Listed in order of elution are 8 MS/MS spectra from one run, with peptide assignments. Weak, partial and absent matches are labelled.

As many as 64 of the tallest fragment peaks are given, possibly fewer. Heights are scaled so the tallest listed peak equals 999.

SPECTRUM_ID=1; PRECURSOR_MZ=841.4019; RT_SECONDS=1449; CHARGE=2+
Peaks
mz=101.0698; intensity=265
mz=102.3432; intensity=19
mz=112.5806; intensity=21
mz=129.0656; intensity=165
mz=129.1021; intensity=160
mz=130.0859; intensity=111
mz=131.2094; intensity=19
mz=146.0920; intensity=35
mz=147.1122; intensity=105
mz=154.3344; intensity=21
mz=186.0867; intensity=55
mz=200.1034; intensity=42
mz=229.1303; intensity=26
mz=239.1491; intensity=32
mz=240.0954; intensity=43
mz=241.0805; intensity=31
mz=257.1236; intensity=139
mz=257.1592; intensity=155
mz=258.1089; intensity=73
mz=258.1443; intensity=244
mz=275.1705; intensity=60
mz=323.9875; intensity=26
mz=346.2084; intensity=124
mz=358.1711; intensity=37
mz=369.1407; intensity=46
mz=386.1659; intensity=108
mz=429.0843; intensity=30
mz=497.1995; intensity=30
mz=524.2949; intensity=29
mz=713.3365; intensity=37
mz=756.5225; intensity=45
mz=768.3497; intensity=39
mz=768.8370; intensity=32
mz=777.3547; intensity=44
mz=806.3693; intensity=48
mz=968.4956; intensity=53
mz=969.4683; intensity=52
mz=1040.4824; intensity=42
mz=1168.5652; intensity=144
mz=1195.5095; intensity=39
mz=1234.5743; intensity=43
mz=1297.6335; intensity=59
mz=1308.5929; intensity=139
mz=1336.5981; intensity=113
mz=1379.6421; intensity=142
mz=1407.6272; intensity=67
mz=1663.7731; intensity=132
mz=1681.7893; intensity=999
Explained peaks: 101.0698: a2, 129.0656: b2, 129.1021: y1-H2O, 130.0859: y1-NH3, 147.1122: y1, 186.0867: int GQ, 200.1034: int QA, 229.1303: a3, 240.0954: b3-NH3, 257.1236: b3, 257.1592: y2-H2O, 258.1089: int QE, 258.1443: y2-NH3, 275.1705: y2, 346.2084: y3, 358.1711: a4, 369.1407: b4-NH3, 386.1659: b4, 497.1995: b5-NH3, 713.3365: y12²⁺, 768.3497: b14²⁺, 968.4956: y8, 1168.5652: y10, 1308.5929: a12, 1336.5981: b12, 1379.6421: a13, 1407.6272: b13, 1681.7893: precursor
Call: AGQEQAEKEETLAQK with a sodium ion in place of a proton (+21.982 Da) (unlocalised) (90%)

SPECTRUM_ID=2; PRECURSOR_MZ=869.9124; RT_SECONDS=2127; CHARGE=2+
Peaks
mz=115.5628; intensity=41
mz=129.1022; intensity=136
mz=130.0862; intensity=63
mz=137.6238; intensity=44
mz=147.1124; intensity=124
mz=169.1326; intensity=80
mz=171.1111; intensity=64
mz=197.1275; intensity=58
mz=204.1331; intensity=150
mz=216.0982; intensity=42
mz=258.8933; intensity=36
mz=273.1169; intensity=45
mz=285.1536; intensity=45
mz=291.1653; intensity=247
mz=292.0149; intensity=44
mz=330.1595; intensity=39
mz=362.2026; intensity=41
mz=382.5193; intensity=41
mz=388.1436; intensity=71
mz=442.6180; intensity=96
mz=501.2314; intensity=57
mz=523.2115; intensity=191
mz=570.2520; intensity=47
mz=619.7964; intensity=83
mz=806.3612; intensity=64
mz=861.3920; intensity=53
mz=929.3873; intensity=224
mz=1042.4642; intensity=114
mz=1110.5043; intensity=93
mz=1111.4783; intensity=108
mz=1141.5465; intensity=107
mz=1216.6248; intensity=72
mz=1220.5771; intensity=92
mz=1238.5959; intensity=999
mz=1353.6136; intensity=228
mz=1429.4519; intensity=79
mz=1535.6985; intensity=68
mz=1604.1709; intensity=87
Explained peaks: 129.1022: y1-H2O, 130.0862: y1-NH3, 147.1124: y1, 169.1326: int PV-CO, 171.1111: b2, 197.1275: int PV, 204.1331: y2, 216.0982: int NT, 273.1169: int GNT, 285.1536: b3, 291.1653: y3, 362.2026: y4, 388.1436: int GNTD, 501.2314: b5, 619.7964: y12²⁺, 861.3920: precursor-NH3²⁺, 929.3873: y9, 1042.4642: y10, 1141.5465: y11, 1220.5771: y12-H2O, 1238.5959: y12, 1353.6136: y13, 1535.6985: b15
Call: IGNTDPVITENSNASGK, carrying a sodium ion in place of a proton (+21.982 Da) at an undetermined site (90%)

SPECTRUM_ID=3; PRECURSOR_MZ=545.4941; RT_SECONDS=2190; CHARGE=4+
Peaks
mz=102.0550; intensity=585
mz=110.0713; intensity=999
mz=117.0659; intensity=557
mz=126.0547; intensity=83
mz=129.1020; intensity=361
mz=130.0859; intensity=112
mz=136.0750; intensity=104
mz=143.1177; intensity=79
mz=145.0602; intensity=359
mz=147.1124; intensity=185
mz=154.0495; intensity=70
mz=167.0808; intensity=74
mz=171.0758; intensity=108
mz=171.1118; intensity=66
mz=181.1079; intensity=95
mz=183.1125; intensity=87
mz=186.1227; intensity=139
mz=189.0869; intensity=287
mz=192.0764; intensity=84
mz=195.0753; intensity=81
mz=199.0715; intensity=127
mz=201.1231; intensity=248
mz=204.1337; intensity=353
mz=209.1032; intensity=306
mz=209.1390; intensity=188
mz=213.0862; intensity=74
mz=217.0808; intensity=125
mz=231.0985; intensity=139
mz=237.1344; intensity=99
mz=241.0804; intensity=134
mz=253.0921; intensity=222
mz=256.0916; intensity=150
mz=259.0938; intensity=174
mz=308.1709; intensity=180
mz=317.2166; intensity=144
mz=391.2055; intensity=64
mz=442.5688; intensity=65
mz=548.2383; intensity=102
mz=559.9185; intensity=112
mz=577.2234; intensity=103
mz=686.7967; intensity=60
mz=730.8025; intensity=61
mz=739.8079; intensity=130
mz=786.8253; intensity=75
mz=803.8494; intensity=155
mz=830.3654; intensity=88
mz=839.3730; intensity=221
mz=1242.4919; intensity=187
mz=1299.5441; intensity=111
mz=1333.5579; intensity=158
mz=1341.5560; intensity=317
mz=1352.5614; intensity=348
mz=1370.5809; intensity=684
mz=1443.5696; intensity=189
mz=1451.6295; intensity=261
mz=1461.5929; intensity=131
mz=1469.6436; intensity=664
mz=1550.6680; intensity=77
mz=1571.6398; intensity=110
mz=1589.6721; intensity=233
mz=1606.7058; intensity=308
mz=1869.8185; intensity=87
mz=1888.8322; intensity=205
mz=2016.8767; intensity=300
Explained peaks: 102.0550: immonium E, 110.0713: immonium H, 117.0659: a2, 129.1020: y1-H2O, 130.0859: y1-NH3, 143.1177: int VA-CO, 145.0602: b2, 147.1124: y1, 171.1118: int VA, 181.1079: int AH-CO, 186.1227: y2-H2O, 189.0869: int SE-CO, 199.0715: int SE-H2O, 204.1337: y2, 209.1032: int AH, 209.1390: int HV-CO, 217.0808: int SE, 231.0985: int EE-CO, 237.1344: int HV, 241.0804: int EE-H2O, 256.0916: b3-H2O, 259.0938: int EE, 308.1709: int VAH, 317.2166: y3, 559.9185: y16³⁺, 803.8494: y15²⁺, 830.3654: y16-H2O²⁺, 839.3730: y16²⁺, 1299.5441: y12, 1352.5614: y13-H2O, 1370.5809: y13, 1451.6295: y14-H2O, 1469.6436: y14, 1589.6721: y15-NH3, 1606.7058: y15, 1888.8322: y18-NH3, 2016.8767: y19-H2O
Call: GSEEVAHVASVSANNDQEIGK plus a calcium ion in place of two protons (+37.947 Da), site not determined (40%); something else (60%)

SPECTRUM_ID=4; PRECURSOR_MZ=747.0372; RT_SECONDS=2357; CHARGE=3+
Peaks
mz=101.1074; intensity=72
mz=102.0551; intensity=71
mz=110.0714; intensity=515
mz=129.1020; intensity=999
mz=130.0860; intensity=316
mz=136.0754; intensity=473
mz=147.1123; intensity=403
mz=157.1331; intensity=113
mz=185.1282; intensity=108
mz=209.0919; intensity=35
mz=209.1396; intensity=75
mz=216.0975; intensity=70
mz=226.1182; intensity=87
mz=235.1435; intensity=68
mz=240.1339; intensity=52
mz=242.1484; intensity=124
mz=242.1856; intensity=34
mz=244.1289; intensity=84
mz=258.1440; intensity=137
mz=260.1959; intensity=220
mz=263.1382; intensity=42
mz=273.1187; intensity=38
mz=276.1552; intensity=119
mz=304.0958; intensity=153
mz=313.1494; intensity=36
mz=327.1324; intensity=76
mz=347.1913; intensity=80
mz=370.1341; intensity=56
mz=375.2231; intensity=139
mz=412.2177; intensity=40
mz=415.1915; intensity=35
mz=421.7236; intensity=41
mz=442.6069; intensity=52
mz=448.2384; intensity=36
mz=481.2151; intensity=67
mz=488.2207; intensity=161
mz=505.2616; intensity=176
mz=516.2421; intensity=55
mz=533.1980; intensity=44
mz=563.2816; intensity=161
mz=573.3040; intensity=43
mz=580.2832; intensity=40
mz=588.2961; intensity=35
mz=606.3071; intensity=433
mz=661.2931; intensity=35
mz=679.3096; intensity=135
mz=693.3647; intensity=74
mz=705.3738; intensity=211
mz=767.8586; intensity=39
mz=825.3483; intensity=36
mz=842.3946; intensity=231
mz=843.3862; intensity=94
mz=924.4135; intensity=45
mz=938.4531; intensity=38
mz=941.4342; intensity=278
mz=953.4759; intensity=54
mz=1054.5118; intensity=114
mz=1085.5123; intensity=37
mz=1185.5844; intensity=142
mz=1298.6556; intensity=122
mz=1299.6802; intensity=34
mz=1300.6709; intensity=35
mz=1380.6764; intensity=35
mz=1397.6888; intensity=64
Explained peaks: 101.1074: a1, 102.0551: immonium E, 110.0714: immonium H, 129.1020: y1-H2O, 130.0860: y1-NH3, 136.0754: immonium Y, 147.1123: y1, 216.0975: int NT, 226.1182: b2-H2O, 235.1435: int YV-CO, 244.1289: b2, 258.1440: y2-H2O, 263.1382: int YV, 273.1187: int GNT, 276.1552: y2, 327.1324: int YY, 347.1913: y3, 415.1915: b4, 421.7236: y8²⁺, 448.2384: y4, 481.2151: int TNQH, 505.2616: y5, 516.2421: b5, 588.2961: y6-H2O, 606.3071: y6, 661.2931: b6-H2O, 679.3096: b6, 705.3738: y7, 767.8586: b13²⁺, 825.3483: b7-NH3, 924.4135: b8-NH3, 938.4531: b17-NH3²⁺, 941.4342: b8, 953.4759: y9-NH3, 1054.5118: b9, 1185.5844: y11, 1298.6556: y12
Call: KN(+0.98)GNTYYVLTNQHVTGTAEK (95%); KNGN(+0.98)TYYVLTNQHVTGTAEK (5%)

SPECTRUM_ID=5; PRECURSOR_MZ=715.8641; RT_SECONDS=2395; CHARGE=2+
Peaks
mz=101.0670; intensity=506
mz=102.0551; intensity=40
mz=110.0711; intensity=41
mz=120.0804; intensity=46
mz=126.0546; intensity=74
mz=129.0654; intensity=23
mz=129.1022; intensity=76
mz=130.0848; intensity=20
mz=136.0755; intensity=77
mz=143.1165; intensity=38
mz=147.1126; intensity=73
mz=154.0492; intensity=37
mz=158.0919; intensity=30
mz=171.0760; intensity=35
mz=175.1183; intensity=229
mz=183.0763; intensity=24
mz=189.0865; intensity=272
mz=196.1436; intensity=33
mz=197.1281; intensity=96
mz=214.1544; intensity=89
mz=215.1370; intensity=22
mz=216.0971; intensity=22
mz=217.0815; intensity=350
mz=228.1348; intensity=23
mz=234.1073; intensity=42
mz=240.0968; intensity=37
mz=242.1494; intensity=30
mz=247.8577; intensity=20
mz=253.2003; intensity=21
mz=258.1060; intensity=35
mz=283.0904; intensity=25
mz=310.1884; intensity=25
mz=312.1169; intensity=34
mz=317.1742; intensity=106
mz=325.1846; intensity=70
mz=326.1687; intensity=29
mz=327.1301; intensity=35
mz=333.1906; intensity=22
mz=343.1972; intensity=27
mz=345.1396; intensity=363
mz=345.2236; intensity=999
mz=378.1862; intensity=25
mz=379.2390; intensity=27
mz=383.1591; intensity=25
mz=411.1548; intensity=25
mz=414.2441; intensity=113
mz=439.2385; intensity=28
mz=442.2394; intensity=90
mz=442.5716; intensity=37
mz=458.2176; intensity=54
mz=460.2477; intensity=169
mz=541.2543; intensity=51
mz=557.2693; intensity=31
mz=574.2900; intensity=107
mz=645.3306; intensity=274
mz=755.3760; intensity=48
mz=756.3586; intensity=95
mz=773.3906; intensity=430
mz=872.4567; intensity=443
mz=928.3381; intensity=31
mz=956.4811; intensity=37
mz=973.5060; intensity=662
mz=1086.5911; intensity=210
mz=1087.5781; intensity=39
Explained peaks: 102.0551: immonium E, 158.0919: y1-NH3, 175.1183: y1, 189.0865: a2, 197.1281: int LT-H2O, 214.1544: int QL-CO, 215.1370: int LT, 217.0815: b2, 228.1348: int VQ, 240.0968: int EQ-H2O, 242.1494: int QL, 258.1060: int EQ, 325.1846: int QLT-H2O, 327.1301: b3-H2O, 343.1972: int QLT, 345.1396: b3, 345.2236: y3, 442.2394: y4-H2O, 458.2176: b4, 460.2477: y4, 541.2543: b5-H2O, 557.2693: y5-NH3, 574.2900: y5, 645.3306: y6, 756.3586: y7-NH3, 773.3906: y7, 872.4567: y8, 956.4811: y9-NH3, 973.5060: y9, 1086.5911: y10
Call: SEQLTVQANN(+0.98)GIR (99%)

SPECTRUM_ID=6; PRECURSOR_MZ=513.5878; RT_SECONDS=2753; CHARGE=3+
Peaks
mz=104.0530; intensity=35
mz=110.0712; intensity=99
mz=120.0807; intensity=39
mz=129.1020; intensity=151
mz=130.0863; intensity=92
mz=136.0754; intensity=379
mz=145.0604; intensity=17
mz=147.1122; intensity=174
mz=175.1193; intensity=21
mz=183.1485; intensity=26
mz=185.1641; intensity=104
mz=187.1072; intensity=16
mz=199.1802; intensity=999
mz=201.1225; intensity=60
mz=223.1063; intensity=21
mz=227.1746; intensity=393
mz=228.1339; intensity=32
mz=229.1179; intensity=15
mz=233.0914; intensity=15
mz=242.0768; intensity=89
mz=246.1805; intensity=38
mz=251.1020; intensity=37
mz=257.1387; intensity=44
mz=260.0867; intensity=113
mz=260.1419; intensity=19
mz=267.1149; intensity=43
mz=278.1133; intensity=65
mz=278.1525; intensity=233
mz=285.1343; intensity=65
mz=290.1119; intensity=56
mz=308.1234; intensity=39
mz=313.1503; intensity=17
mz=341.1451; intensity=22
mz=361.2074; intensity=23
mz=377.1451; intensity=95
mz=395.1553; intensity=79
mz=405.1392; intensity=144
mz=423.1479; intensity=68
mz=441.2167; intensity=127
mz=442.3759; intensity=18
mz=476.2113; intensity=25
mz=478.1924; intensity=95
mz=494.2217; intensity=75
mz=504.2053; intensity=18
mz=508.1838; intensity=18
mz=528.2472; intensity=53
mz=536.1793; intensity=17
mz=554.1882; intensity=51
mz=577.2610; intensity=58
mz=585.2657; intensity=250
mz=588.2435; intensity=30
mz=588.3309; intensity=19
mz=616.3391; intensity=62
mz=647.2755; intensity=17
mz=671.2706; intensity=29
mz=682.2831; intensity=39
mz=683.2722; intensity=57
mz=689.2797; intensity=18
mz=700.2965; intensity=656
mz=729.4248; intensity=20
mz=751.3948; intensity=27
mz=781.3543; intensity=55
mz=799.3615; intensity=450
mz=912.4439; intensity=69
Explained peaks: 110.0712: immonium H, 120.0807: immonium F, 129.1020: y1-H2O, 130.0863: y1-NH3, 136.0754: immonium Y, 147.1122: y1, 246.1805: y2, 257.1387: a2, 285.1343: b2, 361.2074: y3, 476.2113: b8²⁺, 588.2435: b5, 588.3309: y5, 671.2706: b6-H2O, 689.2797: b6, 751.3948: y6
Call: HFSTDTVYNIDVK (90%)

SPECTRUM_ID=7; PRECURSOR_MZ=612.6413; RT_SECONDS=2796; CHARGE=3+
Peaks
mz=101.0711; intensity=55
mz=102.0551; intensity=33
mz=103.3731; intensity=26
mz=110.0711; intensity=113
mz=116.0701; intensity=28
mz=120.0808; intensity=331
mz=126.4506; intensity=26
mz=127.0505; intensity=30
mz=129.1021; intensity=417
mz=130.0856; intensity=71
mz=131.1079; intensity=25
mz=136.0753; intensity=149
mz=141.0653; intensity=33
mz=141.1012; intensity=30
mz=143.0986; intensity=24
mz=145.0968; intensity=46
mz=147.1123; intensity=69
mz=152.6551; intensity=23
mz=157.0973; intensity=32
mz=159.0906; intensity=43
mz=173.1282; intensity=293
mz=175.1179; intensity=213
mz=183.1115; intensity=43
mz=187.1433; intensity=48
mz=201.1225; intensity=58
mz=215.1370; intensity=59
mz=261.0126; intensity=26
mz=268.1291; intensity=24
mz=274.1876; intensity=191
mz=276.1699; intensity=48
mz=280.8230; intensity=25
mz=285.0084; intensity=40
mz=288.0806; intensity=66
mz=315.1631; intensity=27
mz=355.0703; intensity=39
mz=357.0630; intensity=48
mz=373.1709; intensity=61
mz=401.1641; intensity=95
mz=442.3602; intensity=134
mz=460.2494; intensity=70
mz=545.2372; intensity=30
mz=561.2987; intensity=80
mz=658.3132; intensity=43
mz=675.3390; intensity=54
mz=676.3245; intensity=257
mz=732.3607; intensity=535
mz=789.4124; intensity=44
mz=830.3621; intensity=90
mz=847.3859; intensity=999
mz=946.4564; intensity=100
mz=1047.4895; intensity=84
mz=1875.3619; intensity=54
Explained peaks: 102.0551: immonium E, 120.0808: immonium F, 173.1282: int TV-CO, 175.1179: y1, 183.1115: int TV-H2O, 187.1433: int IT-CO, 201.1225: int TV, 215.1370: int IT, 274.1876: y2, 276.1699: b2, 288.0806: int DGD, 373.1709: int TVN(+0.98)G, 401.1641: int DGDL, 460.2494: y4, 545.2372: b5-H2O, 561.2987: y5, 658.3132: b6-H2O, 675.3390: y6, 676.3245: b6, 732.3607: y7, 789.4124: b7, 830.3621: y8-NH3, 847.3859: y8, 946.4564: y9
Call: FKDGDLITVN(+0.98)GNTGEVR (99%)

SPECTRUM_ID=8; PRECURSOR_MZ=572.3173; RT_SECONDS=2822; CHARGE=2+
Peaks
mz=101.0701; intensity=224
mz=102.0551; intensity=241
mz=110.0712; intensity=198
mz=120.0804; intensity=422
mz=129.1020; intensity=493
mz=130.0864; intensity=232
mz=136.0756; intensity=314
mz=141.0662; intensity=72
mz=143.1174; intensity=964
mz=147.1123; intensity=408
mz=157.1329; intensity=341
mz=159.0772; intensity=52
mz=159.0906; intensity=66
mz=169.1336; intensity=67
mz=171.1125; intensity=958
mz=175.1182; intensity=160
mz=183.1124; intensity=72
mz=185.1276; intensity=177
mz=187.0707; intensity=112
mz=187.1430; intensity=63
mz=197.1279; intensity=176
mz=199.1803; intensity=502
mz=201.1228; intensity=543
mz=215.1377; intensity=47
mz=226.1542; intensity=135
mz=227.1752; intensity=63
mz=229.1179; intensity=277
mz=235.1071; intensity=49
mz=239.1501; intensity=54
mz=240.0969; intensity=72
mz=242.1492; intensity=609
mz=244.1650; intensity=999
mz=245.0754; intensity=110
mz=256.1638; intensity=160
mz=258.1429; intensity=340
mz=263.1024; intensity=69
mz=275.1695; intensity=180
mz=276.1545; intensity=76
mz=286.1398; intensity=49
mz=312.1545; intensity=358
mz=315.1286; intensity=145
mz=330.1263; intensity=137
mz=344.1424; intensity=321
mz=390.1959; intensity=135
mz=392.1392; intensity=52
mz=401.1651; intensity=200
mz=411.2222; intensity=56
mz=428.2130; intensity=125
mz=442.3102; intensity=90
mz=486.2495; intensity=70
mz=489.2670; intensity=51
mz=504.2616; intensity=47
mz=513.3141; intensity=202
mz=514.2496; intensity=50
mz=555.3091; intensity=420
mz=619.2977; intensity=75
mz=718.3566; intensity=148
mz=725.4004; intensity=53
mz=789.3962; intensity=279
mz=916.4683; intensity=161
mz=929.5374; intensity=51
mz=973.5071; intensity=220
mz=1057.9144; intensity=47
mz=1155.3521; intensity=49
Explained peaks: 129.1020: y1-H2O, 130.0864: y1-NH3, 143.1174: a2, 147.1123: y1, 171.1125: b2, 242.1492: b3, 256.1638: int AIA, 258.1429: y2-H2O, 276.1545: y2, 286.1398: int AVD, 330.1263: int VDD, 344.1424: int DDI, 401.1651: int AVDD, 486.2495: y4-H2O, 504.2616: y4, 619.2977: y5, 718.3566: y6, 789.3962: y7, 973.5071: y9
Call: AVAIAVDDIQ(+0.98)K (95%)

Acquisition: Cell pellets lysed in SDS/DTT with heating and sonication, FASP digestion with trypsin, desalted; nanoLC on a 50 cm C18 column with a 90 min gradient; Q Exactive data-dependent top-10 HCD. Conditions of this sample: material: cell pellet. Cleavage enzyme: trypsin. Acquired on Q Exactive.